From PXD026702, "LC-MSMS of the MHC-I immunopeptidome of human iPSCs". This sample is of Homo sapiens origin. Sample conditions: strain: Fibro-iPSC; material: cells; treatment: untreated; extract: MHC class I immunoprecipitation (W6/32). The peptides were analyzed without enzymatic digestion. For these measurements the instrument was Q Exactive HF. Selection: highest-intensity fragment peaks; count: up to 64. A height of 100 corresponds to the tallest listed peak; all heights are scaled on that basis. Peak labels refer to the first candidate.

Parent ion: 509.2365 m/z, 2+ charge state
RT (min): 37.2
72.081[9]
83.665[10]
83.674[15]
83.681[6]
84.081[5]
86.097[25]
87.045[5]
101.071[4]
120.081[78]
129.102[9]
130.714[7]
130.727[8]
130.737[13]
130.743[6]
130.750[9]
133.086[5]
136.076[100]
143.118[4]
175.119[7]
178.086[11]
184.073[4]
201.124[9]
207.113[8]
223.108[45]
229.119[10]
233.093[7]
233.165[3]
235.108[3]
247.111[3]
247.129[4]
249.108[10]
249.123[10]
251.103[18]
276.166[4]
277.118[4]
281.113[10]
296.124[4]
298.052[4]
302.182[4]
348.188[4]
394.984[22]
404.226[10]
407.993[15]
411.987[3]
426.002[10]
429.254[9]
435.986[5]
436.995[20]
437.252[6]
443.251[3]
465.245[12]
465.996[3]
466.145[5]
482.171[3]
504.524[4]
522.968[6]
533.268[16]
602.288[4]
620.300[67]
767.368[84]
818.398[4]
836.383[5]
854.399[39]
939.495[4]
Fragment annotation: 101.07 [imm(Q)], 120.08 [imm(F)], 136.08 [imm(Y)], 175.12 [y1], 207.11 [internal SF-28], 223.11 [a2], 233.09 [b2-18], 235.11 [internal SF], 251.10 [b2], 276.17 [y2], 404.23 [y3], 533.27 [y4], 602.29 [y5-18], 620.30 [y5], 767.37 [y6], 836.38 [y7-18], 854.40 [y7]
Candidate: YSFSEQTR, probability 99%
Intensity explained: 58%
Bond coverage: 7 of 7
Protein's organism: Homo sapiens
Order not shown by the fragments: none